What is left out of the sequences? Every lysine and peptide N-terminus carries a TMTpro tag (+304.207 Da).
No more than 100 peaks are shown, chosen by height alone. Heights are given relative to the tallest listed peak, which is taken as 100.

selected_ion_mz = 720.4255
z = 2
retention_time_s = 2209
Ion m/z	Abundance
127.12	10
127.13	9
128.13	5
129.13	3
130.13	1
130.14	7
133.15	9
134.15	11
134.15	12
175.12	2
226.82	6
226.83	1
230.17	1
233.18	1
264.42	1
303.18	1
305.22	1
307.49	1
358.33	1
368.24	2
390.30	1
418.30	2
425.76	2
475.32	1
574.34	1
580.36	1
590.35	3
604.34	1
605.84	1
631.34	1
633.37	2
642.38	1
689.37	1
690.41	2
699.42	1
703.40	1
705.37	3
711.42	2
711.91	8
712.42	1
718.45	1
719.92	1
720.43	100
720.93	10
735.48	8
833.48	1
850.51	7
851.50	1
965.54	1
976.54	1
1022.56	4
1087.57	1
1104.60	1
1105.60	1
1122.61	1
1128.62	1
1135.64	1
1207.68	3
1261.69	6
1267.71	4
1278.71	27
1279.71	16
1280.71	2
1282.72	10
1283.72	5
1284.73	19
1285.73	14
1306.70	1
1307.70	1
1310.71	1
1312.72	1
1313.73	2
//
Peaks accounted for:
ion	m/z
tag reporter	127.12
tag reporter	127.13
tag reporter	128.13
tag reporter	129.13
tag reporter	130.13
tag reporter	130.14
tag reporter	133.15
tag reporter	134.15
tag reporter	134.15
y1	175.12
y2	303.18
whole tag	305.22
a1	390.30
b1	418.30
y4++	425.76
b2	475.32
b3	590.35
b6++	633.37
b4	705.37
precursor-H2O++	711.42
precursor-NH3++	711.91
precursor-NH3++ iso1	712.42
y3-NH3	718.45
precursor++	720.43
precursor++ iso1	720.93
y3	735.48
y4-NH3	833.48
y4	850.51
y4 iso1	851.50
y5	965.54
y6	1022.56
First choice: LGDDKQR
Confidence in the match: 99%
Other contenders: none
Molecular formula: C49[13C]14H108N14[15N]4O19
Precursor mass error: -1.7 ppm
Intensity explained: 62%
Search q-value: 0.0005

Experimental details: The peptides come from proteins digested with trypsin. MS/MS acquired on Orbitrap Fusion Lumos.